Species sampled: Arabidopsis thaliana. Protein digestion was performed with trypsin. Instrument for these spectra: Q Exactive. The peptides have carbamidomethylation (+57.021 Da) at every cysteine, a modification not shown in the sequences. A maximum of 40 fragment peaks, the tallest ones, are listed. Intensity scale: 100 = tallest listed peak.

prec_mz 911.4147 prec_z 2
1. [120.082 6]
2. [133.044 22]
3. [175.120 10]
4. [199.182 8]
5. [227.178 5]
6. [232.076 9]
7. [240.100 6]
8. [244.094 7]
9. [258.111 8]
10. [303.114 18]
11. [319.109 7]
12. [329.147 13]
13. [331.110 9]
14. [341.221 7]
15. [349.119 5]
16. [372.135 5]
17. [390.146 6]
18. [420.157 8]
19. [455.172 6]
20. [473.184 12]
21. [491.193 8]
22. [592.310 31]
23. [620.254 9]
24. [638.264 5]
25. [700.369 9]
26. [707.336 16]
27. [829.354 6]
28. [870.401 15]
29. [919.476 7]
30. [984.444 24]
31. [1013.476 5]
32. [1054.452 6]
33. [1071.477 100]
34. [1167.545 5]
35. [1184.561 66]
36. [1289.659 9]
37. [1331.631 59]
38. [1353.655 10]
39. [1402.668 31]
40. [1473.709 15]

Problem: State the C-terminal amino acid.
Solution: The residue is arginine (R).

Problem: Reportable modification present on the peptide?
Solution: No modification to report.

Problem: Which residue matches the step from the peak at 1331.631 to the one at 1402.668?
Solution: The two peaks differ by 71.037; this matches alanine (A), residue mass 71.037.

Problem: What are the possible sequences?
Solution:
  TSCAAFLSNYDTSSAAR: confident, 99%

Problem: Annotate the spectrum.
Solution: 120.082 -> imm F; 133.044 -> imm C(cam); 175.120 -> y1; 232.076 -> internal-CA; 303.114 -> internal-CAA; 319.109 -> internal-SCA; 331.110 -> b3-H2O; 349.119 -> b3; 390.146 -> internal-SCAA; 420.157 -> b4; 473.184 -> b5-H2O; 491.193 -> b5; 592.310 -> y6; 620.254 -> b6-H2O; 638.264 -> b6; 707.336 -> y7; 870.401 -> y8; 984.444 -> y9; 1054.452 -> y10-NH3; 1071.477 -> y10; 1167.545 -> y11-NH3; 1184.561 -> y11; 1331.631 -> y12; 1402.668 -> y13; 1473.709 -> y14